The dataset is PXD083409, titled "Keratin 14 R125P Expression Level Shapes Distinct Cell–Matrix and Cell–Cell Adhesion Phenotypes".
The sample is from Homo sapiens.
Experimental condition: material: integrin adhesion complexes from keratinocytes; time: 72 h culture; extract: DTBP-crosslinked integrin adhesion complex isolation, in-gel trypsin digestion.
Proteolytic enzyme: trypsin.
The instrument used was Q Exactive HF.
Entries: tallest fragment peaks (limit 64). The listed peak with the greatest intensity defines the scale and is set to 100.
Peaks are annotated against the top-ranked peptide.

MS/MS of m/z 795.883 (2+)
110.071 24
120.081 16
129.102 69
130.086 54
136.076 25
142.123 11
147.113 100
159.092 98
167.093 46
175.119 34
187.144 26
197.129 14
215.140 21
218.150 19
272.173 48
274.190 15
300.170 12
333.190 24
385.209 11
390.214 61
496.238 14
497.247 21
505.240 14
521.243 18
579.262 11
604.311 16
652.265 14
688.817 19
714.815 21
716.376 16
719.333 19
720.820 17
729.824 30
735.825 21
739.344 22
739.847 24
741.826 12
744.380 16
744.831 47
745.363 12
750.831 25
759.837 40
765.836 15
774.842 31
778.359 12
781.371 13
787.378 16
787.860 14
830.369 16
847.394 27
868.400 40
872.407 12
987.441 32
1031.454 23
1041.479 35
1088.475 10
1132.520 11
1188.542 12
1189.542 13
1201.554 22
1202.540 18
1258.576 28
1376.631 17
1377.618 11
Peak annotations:
147.11	y1
333.19	y2
390.21	y3
505.24	y4
604.31	y5
719.33	y6
847.39	y7
1041.48	y8
521.24	y8^2+
1188.54	y9
1376.63	y11
688.82	y11^2+
739.34	y12^2+
215.14	b2
744.38	b6
987.44	b8
1201.55	b10
1258.58	b11
129.10	y1-18
130.09	y1-17
830.37	y7-17
197.13	b2-18
385.21	b4-18
187.14	a2
716.38	a6
787.38	p-17^2+
110.07	immonium H
120.08	immonium F
159.09	immonium W
739.85	y12^2+ isotope
1189.54	y9 isotope
Top hit: ITSTFH(+57.02)QDVDGWK
Match confidence: strong
Modifications: carbamidomethylation on H6
Formula: C71H103N19O23
Theoretical neutral mass: 1589.7474 Da
Bonds covered: 11 of 12
From protein: Laminin subunit gamma-2 (LAMC2, Q13753)
Residues: 207-219
Taxon: Homo sapiens